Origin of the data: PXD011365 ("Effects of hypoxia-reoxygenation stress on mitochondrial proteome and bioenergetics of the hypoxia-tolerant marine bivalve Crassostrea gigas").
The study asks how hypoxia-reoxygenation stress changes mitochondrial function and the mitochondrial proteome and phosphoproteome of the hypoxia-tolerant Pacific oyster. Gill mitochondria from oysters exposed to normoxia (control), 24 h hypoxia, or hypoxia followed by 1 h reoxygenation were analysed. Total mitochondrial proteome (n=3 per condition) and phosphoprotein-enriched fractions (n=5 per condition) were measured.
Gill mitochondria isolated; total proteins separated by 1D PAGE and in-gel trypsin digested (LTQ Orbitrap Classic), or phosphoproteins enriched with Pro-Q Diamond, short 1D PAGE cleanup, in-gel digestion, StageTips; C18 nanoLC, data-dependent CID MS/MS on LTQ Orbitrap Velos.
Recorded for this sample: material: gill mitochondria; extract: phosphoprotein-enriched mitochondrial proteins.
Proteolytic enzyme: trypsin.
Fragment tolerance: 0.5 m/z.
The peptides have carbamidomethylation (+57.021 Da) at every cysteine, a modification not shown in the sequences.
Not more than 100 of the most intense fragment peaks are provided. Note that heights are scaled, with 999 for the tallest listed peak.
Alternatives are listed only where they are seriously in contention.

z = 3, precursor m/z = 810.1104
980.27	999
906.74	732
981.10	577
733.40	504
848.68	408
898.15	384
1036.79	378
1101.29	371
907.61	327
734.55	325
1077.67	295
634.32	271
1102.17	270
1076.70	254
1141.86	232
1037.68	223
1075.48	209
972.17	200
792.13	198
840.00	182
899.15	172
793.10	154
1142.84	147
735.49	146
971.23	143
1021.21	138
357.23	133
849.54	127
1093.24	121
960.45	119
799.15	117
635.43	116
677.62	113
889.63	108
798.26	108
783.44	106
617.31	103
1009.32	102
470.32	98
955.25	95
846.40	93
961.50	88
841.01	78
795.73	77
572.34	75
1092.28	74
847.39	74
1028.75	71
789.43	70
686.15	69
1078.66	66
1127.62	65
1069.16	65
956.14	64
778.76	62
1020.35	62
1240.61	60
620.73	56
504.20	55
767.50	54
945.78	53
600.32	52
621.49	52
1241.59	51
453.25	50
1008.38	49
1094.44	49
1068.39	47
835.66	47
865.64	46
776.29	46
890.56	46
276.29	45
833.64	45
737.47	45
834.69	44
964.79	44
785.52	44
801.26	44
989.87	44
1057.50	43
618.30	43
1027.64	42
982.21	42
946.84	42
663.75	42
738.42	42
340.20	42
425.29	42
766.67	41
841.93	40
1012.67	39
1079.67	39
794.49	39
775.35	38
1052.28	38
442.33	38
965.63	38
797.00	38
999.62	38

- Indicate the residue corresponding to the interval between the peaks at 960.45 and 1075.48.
  gap=115.03; residue=aspartate (D); residue mass=115.03

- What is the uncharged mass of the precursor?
  Taking the proton mass 1.00728 off the m/z and then multiplying by 3 gives 2427.309 Da.

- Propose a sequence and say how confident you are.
  LNEIFPVKGELIDNLVNMLEK - 0.99

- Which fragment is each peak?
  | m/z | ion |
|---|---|
| 276.29 | y2 |
| 357.23 | b3 |
| 453.25 | b4-NH3 |
| 470.32 | b4 |
| 600.32 | b5-NH3 |
| 617.31 | b5 |
| 618.30 | b5 isotope |
| 634.32 | y5 |
| 635.43 | y5 isotope |
| 677.62 | b12^2 |
| 733.40 | y6 |
| 792.13 | b14^2 |
| 846.40 | y7 |
| 848.68 | b15^2 |
| 898.15 | b16^2 |
| 906.74 | y16^2 |
| 955.25 | b17^2 |
| 960.45 | y8 |
| 961.50 | y8 isotope |
| 971.23 | y17-H2O^2 |
| 980.27 | y17^2 |
| 1036.79 | y18^2 |
| 1057.50 | y9-H2O |
| 1075.48 | y9 |
| 1101.29 | y19^2 |
| 1127.62 | b10 |
| 1141.86 | b20^2 |
| 1240.61 | b11 |
| 1241.59 | b11 isotope |

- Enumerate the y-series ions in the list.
  y2, y5, y6, y7, y8, y9, y16, y17, y18 and y19.